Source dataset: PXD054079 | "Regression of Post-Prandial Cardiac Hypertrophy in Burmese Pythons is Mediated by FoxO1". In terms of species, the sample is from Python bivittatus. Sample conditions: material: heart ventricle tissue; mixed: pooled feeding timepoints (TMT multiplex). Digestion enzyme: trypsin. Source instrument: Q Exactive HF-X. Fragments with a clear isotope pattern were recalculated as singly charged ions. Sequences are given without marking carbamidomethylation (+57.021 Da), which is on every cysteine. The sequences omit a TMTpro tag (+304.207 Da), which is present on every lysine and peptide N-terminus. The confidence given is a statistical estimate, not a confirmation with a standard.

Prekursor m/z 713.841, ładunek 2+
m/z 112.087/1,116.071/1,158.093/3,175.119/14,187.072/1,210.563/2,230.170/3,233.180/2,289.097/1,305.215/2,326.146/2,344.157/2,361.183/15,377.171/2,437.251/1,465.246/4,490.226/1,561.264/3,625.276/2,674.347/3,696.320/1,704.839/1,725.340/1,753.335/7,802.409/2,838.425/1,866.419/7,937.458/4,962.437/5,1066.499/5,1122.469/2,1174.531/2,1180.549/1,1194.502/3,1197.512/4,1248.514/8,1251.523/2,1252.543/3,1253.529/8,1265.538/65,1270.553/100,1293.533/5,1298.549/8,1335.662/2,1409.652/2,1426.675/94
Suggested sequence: CCQLAEGER [almost certain]
Intensity explained: 44%
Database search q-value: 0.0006
Organism: Python bivittatus
Measured neutral mass: 1425.667 Da
Order not shown by the fragments: G7-E8
Marked peaks: 175.119: y1 | 361.183: y3 | 490.226: y4 | 561.264: y5 | 674.347: y6 | 802.409: y7 | 962.437: y8 | 465.246: b1 | 625.276: b2 | 753.335: b3 | 866.419: b4 | 937.458: b5 | 1066.499: b6 | 158.093: y1-NH3 | 344.157: y3-NH3 | 437.251: a1 | 725.340: a3 | 838.425: a4 | 704.839: precursor-H2O++ | 1426.675: precursor | 112.087: imm R-NH3 | 305.215: tag ion